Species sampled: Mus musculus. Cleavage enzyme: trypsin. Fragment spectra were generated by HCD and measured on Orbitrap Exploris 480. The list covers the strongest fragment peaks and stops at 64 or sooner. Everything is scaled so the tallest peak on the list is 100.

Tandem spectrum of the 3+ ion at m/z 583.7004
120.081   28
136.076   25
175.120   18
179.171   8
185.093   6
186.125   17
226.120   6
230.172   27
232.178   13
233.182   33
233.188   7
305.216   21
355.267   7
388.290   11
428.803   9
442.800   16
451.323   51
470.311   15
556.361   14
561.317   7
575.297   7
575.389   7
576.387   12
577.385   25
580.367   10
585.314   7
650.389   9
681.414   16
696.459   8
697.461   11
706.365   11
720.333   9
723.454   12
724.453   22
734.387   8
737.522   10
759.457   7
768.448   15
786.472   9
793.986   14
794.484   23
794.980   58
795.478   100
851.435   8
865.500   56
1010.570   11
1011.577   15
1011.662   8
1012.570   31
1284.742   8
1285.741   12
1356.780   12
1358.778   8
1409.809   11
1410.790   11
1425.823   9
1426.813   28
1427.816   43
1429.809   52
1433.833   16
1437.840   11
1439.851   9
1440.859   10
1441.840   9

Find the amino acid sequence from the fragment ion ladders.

The precursor appears at m/z 583.7004 with charge 3+; its neutral mass is 1748.079 Da.

The y series is read from the C-terminus and starts from water plus a proton (19.018):
y1 451.323: +432.305 = K(+304.21)
y2 580.367: +129.044 = E
y3 681.414: +101.047 = T
y4 768.448: +87.034 = S
y5 865.500: +97.052 = P
y6 1012.570: +147.070 = F
End of the y ladder to MH+: 736.52 = K(+304.21) with the terminal +304.21

The matched peptide is (+304.21)-K(+304.21)FPSTEK(+304.21), calculated mass 1748.065 Da.

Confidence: very strong
Matched peaks: 451.323 (y1+), 580.367 (y2+), 681.414 (y3+), 768.448 (y4+), 865.500 (y5+), 1012.570 (y6+), 737.522 (b1+), 442.800 (b2++), 120.081 (F immonium), 305.216 (whole tag)